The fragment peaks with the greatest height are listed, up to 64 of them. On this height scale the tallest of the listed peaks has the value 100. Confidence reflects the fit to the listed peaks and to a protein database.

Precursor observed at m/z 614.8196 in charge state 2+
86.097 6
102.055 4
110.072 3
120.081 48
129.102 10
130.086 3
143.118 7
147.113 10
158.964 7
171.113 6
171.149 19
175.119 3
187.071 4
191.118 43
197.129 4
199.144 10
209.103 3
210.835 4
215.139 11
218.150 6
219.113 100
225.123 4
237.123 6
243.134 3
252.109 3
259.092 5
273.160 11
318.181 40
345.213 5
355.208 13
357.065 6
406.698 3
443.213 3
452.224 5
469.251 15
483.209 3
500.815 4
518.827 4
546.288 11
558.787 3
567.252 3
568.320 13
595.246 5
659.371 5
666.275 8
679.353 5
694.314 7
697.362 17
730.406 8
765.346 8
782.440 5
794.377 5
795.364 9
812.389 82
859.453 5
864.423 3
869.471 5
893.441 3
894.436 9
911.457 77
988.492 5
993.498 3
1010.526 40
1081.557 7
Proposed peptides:
* FAVVDEVNHAK: secure
Modifications: none
Calculated monoisotopic mass: 1227.6248 Da
Share of listed intensity explained: 78%
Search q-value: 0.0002
Source protein: Peptide/opine/nickel ABC uptake transporter, permease protein (appB, A0A060HH10)
Protein positions: 45-55
Residues the ladder does not order: none
Fragment ions: 102.055 immonium E, 110.072 immonium H, 120.081 immonium F, 129.102 y1-H2O, 130.086 y1-NH3, 143.118 internal AV-CO, 147.113 y1, 171.113 internal AV, 171.149 internal VV-CO, 191.118 a2, 199.144 internal VV, 209.103 internal HA, 218.150 y2, 219.113 b2, 252.109 internal NH, 318.181 b3, 355.208 y3, 406.698 y7++, 443.213 internal VVDE, 452.224 y4-NH3, 469.251 y4, 568.320 y5, 679.353 y6-H2O, 697.362 y6, 794.377 y7-H2O, 795.364 y7-NH3, 812.389 y7, 893.441 y8-H2O, 894.436 y8-NH3, 911.457 y8, 1010.526 y9, 1081.557 y10

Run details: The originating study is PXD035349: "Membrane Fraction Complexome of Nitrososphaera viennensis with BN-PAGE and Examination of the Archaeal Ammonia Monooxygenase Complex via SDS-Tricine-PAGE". Biological source: Nitrososphaera viennensis EN76. Sample details: strain: EN76; material: membrane fraction; medium: freshwater medium with ammonium chloride and pyruvate; setting: continuous bioreactor culture; extract: n-dodecyl-beta-D-maltoside solubilised membrane proteins, gel bands. The protease here was trypsin. The data come from Q Exactive HF. Processing: isotope clusters collapsed and converted to charge 1; other peaks left as measured.